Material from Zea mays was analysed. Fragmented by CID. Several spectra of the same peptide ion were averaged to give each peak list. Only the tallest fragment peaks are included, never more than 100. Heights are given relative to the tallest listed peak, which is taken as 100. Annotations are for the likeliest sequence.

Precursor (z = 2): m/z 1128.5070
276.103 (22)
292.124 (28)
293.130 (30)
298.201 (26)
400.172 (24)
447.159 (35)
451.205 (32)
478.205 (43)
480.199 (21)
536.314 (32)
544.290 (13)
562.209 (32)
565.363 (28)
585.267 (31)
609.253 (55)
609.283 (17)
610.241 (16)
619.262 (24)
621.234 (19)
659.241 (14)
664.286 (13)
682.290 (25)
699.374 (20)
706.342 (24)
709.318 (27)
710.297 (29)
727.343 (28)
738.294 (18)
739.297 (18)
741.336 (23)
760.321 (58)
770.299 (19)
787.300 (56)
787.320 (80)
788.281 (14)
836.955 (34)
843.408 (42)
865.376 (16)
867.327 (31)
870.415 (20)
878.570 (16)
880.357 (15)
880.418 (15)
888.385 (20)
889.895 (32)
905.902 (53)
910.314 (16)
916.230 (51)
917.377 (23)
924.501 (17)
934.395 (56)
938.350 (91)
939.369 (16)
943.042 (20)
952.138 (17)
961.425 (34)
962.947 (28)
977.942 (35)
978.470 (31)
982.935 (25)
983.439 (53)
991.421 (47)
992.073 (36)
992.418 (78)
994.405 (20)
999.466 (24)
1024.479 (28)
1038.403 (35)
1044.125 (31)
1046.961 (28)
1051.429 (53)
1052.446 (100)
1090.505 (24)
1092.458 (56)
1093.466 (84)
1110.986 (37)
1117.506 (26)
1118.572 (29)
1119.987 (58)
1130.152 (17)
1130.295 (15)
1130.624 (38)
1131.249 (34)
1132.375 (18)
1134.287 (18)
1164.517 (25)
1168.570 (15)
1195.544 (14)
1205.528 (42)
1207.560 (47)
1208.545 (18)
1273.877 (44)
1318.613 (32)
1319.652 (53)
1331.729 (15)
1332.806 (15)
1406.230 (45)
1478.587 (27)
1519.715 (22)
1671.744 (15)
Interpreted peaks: 292.124 b2, 447.159 int. WME, 478.205 b3, 585.267 y4, 609.253 b4, 682.290 y5-18, 710.297 a5, 738.294 b5, 770.299 y6-17, 787.320 y6, 867.327 b6, 889.895 y15^2+, 917.377 y7-17, 934.395 y7, 938.350 b7, 939.369 b7 isotope, 982.935 y16^2+, 983.439 y16^2+ isotope, 991.421 y8, 1046.961 y17^2+, 1051.429 b8, 1092.458 y9, 1119.987 precursor-17^2+, 1164.517 b9, 1205.528 y10, 1318.613 y11, 1671.744 b14
Peptide: YQWMEEALLTGFSDWHDK
Probability correct: 0.99
Other candidates: -
Modified residues: none
Formula: C104H142N24O31S
Calculated mass: 2254.9994 Da